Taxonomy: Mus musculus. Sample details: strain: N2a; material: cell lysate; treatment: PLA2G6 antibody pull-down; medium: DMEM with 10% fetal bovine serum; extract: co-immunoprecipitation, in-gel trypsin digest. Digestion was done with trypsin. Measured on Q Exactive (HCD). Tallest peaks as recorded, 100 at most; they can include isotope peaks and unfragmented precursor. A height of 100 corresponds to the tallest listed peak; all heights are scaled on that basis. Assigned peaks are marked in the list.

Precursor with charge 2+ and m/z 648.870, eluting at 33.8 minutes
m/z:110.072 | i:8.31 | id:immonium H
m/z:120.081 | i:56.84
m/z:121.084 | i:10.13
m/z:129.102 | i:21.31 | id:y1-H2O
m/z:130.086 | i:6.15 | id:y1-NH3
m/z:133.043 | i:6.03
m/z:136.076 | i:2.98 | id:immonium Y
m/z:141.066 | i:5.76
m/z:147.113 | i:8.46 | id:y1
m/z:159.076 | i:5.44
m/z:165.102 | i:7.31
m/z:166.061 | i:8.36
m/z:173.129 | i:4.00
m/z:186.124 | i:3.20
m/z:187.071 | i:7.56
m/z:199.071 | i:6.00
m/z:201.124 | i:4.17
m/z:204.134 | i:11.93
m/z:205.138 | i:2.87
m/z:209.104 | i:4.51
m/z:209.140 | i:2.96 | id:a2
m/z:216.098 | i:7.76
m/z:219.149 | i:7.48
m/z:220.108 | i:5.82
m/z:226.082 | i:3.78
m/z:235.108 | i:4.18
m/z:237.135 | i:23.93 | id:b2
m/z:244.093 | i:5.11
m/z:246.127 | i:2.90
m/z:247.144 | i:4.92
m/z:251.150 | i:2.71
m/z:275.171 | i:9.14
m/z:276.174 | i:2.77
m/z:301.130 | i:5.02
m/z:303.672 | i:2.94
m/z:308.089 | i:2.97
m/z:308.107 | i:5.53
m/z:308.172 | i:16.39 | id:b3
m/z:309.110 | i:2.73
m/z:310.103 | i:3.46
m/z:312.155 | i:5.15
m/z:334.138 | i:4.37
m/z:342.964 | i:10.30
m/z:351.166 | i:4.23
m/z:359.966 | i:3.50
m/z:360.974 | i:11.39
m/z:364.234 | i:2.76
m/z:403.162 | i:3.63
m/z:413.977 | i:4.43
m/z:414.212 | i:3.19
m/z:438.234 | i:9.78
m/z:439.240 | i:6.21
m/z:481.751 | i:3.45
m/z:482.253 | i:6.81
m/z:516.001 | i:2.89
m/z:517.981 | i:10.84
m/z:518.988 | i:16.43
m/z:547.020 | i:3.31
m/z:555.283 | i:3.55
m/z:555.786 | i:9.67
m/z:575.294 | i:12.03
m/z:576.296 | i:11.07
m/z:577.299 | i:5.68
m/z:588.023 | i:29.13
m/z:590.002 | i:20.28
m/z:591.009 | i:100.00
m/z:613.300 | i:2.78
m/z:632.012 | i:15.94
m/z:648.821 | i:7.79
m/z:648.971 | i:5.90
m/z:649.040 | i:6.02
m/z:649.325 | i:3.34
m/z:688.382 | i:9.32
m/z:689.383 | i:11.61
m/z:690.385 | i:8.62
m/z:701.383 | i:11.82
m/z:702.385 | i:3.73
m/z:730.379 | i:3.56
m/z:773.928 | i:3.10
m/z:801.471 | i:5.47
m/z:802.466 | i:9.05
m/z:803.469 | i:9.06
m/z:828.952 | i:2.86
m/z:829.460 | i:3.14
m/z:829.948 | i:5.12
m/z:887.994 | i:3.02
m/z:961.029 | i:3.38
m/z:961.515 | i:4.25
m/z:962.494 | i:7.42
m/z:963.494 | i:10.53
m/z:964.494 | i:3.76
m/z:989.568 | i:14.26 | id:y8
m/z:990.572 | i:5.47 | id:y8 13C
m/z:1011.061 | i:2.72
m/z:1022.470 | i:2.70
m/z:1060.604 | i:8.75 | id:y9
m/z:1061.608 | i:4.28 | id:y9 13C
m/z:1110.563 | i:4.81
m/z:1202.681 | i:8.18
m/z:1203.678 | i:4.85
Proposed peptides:
- VHAPVEYLQIK (prob. 0.90)
Modifications: none | Chemical formula: C61H97N15O16 | Calculated mass: 1295.7238 Da | Matched intensity: 15% | Bond coverage: 3 of 10 | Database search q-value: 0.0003 | Precursor neutral mass: 1295.725 Da | Order not shown by the fragments: V1-H2, P4-I10